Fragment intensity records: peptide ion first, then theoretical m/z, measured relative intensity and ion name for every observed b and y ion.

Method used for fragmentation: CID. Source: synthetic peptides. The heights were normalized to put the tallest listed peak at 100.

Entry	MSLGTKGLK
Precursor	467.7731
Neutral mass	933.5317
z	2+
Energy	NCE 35
m/z | Intensity [%] | assignment
147.1128 | 7 | y1+
219.0798 | 24 | b2+
260.1969 | 1 | y2+
273.6841 | 1 | y5++
302.1949 | 1 | y6++
317.2183 | 12 | y3+
332.1638 | 6 | b3+
338.1783 | 1 | b7++
358.7369 | 82 | y7++
389.1853 | 3 | b4+
394.7204 | 1 | b8++
402.2529 | 77 | y8++
445.3133 | 8 | y4+
490.2330 | 2 | b5+
546.3610 | 12 | y5+
603.3824 | 100 | y6+
618.3279 | 3 | b6+
675.3494 | 3 | b7+
716.4665 | 87 | y7+
788.4335 | 27 | b8+
803.4985 | 66 | y8+

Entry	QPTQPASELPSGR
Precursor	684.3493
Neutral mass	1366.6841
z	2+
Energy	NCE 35
m/z | Intensity [%] | assignment
226.1186 | 1 | b2+
232.1404 | 1 | y2+
319.1725 | 2 | y3+
327.1663 | 5 | b3+
373.1956 | 1 | y7++
408.7141 | 1 | y8++
416.2252 | 70 | y4+
455.2249 | 3 | b4+
457.2405 | 7 | y9++
521.2698 | 2 | y10++
529.3093 | 27 | y5+
552.2776 | 1 | b5+
571.7936 | 4 | y11++
620.3200 | 2 | y12++
623.3148 | 1 | b6+
658.3519 | 15 | y6+
710.3468 | 1 | b7+
745.3839 | 25 | y7+
816.4210 | 4 | y8+
839.3893 | 2 | b8+
913.4738 | 100 | y9+
952.4734 | 2 | b9+
1041.5323 | 2 | y10+
1049.5262 | 1 | b10+
1136.5582 | 1 | b11+
1142.5801 | 3 | y11+
1193.5797 | 1 | b12+
1239.6328 | 1 | y12+

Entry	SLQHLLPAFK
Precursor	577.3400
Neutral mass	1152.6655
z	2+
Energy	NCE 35
m/z | Intensity [%] | assignment
201.1234 | 5 | b2+
288.1812 | 1 | y5++
290.1661 | 1 | b5++
294.1812 | 16 | y2+
329.1819 | 4 | b3+
344.7232 | 1 | y6++
346.7081 | 1 | b6++
365.2183 | 4 | y3+
395.2345 | 1 | b7++
413.2527 | 26 | y7++
430.7531 | 2 | b8++
462.2711 | 100 | y4+
466.2408 | 18 | b4+
477.2820 | 17 | y8++
504.2873 | 2 | b9++
533.8240 | 5 | y9++
579.3250 | 3 | b5+
688.4392 | 44 | y6+
692.4090 | 75 | b6+
789.4617 | 3 | b7+
825.4981 | 77 | y7+
860.4988 | 13 | b8+
953.5567 | 13 | y8+
1007.5673 | 20 | b9+
1066.6407 | 1 | y9+

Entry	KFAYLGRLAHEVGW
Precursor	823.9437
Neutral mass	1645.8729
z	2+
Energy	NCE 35
m/z | Intensity [%] | assignment
262.1186 | 3 | y2+
276.1707 | 1 | b2+
347.2078 | 1 | b3+
361.1870 | 1 | y3+
406.2085 | 1 | y7++
475.2845 | 1 | b8++
484.2591 | 1 | y8++
490.2296 | 3 | y4+
510.2711 | 2 | b4+
569.3118 | 1 | y10++
579.3326 | 18 | b10++
623.3552 | 6 | b5+
627.2885 | 17 | y5+
643.8538 | 64 | b11++
650.8435 | 1 | y11++
680.3766 | 2 | b6+
686.3621 | 5 | y12++
693.3881 | 100 | b12++
698.3256 | 5 | y6+
721.8988 | 52 | b13++
759.8962 | 21 | y13++
811.4097 | 3 | y7+
836.4777 | 5 | b7+
949.5618 | 8 | b8+
967.5108 | 4 | y8+
1020.5989 | 33 | b9+
1024.5323 | 23 | y9+
1137.6163 | 12 | y10+
1157.6578 | 18 | b10+
1286.7004 | 5 | b11+
1300.6797 | 7 | y11+
1371.7168 | 8 | y12+
1385.7688 | 1 | b12+
1442.7903 | 1 | b13+
1518.7852 | 3 | y13+

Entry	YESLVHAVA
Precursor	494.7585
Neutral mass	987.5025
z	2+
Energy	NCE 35
m/z | Intensity [%] | assignment
189.1234 | 2 | y2+
199.1133 | 1 | y4++
260.1605 | 1 | y3+
293.1132 | 36 | b2+
305.1896 | 1 | y6++
348.7056 | 1 | y7++
365.1819 | 1 | b6++
380.1452 | 4 | b3+
397.2194 | 8 | y4+
400.7005 | 11 | b7++
413.2269 | 1 | y8++
450.2347 | 100 | b8++
592.2977 | 2 | b5+
609.3719 | 4 | y6+
696.4039 | 63 | y7+
729.3566 | 4 | b6+
800.3937 | 9 | b7+
825.4465 | 2 | y8+
899.4622 | 6 | b8+

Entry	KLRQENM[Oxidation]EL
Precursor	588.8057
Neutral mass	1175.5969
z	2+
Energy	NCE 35
m/z | Intensity [%] | assignment
242.1863 | 1 | b2+
261.1445 | 1 | y2+
328.1979 | 1 | b5++
398.2874 | 9 | b3+
408.1799 | 5 | y3+
458.7371 | 18 | b7++
468.2162 | 1 | y7++
522.2228 | 8 | y4+
523.2584 | 100 | b8++
524.7582 | 1 | y8++
526.3460 | 5 | b4+
651.2654 | 1 | y5+
655.3886 | 22 | b5+
769.4315 | 11 | b6+
779.3240 | 3 | y6+
916.4669 | 6 | b7+
935.4251 | 8 | y7+
1045.5095 | 1 | b8+
1048.5092 | 11 | y8+

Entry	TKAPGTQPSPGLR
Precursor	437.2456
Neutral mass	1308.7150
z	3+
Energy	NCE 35
m/z | Intensity [%] | assignment
151.0972 | 1 | b3++
173.1159 | 1 | y3++
175.1190 | 2 | y1+
199.6235 | 1 | b4++
221.6423 | 2 | y4++
228.1343 | 1 | b5++
230.1499 | 9 | b2+
265.1583 | 1 | y5++
278.6581 | 4 | b6++
288.2030 | 1 | y2+
301.1870 | 3 | b3+
313.6847 | 61 | y6++
342.6874 | 100 | b7++
345.2245 | 1 | y3+
377.7140 | 3 | y7++
391.2138 | 3 | b8++
398.2398 | 1 | b4+
428.2378 | 7 | y8++
442.2773 | 14 | y4+
455.2613 | 3 | b5+
483.2562 | 1 | b10++
505.2749 | 5 | y10++
511.7669 | 1 | b11++
529.3093 | 4 | y5+
540.7935 | 14 | y11++
556.3090 | 5 | b6+
568.3090 | 2 | b12++
626.3621 | 94 | y6+
684.3675 | 25 | b7+
754.4206 | 1 | y7+
781.4203 | 1 | b8+
868.4523 | 1 | b9+

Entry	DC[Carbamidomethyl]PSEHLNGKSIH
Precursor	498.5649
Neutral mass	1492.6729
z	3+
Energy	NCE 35
m/z | Intensity [%] | assignment
156.0768 | 12 | y1+
269.1608 | 2 | y2+
271.1583 | 1 | y5++
276.0649 | 100 | b2+
328.1797 | 3 | y6++
356.1928 | 4 | y3+
363.6292 | 2 | b6++
373.1176 | 2 | b3+
384.7218 | 5 | y7++
420.1713 | 3 | b7++
453.2512 | 12 | y8++
484.2878 | 11 | y4+
505.7035 | 1 | b9++
517.7725 | 9 | y9++
541.3093 | 14 | y5+
569.7509 | 3 | b10++
589.1923 | 3 | b5+
609.8149 | 10 | y11++
613.2670 | 5 | b11++
655.3522 | 10 | y6+
669.8090 | 13 | b12++
726.2512 | 2 | b6+
768.4363 | 3 | y7+
839.3352 | 1 | b7+
905.4952 | 1 | y8+
953.3782 | 1 | b8+
1010.3996 | 1 | b9+
1034.5377 | 1 | y9+
1121.5698 | 1 | y10+
1138.4946 | 1 | b10+

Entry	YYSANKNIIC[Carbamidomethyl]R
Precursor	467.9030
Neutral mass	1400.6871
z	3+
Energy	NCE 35
m/z | Intensity [%] | assignment
168.0784 | 1 | y2++
175.1190 | 1 | y1+
224.6205 | 1 | y3++
281.1625 | 1 | y4++
327.1339 | 14 | b2+
335.1496 | 4 | y2+
338.1840 | 1 | y5++
364.1741 | 1 | b6++
402.2314 | 1 | y6++
414.1660 | 1 | b3+
421.1956 | 1 | b7++
448.2337 | 14 | y3+
459.2529 | 2 | y7++
477.7376 | 2 | b8++
485.2031 | 1 | b4+
494.7715 | 4 | y8++
534.2797 | 1 | b9++
538.2875 | 100 | y9++
561.3177 | 2 | y4+
599.2460 | 1 | b5+
619.8192 | 9 | y10++
675.3607 | 1 | y5+
727.3409 | 1 | b6+
803.4556 | 1 | y6+
841.3839 | 2 | b7+
954.4680 | 1 | b8+
988.5356 | 1 | y8+
1067.5520 | 1 | b9+